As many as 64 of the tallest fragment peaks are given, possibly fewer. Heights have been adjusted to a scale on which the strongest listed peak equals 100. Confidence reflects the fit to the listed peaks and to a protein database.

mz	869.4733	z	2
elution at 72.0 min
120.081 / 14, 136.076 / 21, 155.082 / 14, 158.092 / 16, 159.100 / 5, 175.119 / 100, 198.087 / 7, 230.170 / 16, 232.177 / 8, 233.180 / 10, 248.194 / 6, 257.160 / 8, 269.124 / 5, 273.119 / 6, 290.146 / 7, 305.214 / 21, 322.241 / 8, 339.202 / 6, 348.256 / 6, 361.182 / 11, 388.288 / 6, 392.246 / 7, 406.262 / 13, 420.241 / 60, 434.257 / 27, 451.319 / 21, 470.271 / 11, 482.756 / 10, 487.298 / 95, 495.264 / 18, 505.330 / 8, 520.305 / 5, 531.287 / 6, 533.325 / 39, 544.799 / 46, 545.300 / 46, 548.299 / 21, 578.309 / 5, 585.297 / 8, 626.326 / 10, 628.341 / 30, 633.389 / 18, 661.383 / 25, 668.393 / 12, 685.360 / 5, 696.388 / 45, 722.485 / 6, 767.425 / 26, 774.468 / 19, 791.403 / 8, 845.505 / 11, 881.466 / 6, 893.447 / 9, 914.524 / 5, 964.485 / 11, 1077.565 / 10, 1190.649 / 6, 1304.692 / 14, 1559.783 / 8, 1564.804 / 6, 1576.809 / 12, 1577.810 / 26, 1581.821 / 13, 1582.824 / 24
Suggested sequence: [+304.2071]-ENLLASFGDNVVR
P(correct): 99%
Also possible: none
PTMs: a TMTpro tag on the N-terminus | Elemental formula: C70[13C]7H125N19[15N]2O24 | Mass error: -3.5 ppm | Share of listed intensity explained: 42% | Precursor neutral mass: 1736.932 Da
Peaks accounted for: 120.081 [Imm-F] | 158.092 [y_1-NH3] | 175.119 [y_1] | 257.160 [y_2-NH3] | 305.214 [whole tag] | 406.262 [a_1] | 434.257 [b_1] | 470.271 [y_4-NH3] | 487.298 [y_4] | 520.305 [a_2] | 548.299 [b_2] | 585.297 [y_5-NH3] | 633.389 [a_3] | 661.383 [b_3] | 774.468 [b_4] | 845.505 [b_5] | 893.447 [y_8] | 914.524 [b_6-H2O] | 964.485 [y_9] | 1077.565 [y_10] | 1190.649 [y_11] | 1304.692 [y_12]

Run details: Sample: Rattus norvegicus. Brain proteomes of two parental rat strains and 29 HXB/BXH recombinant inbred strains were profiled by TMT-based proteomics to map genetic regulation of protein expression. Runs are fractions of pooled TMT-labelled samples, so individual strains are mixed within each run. Sample details: material: whole brain. The proteins had been digested by trypsin. How were the spectra acquired? On Orbitrap Fusion, using HCD.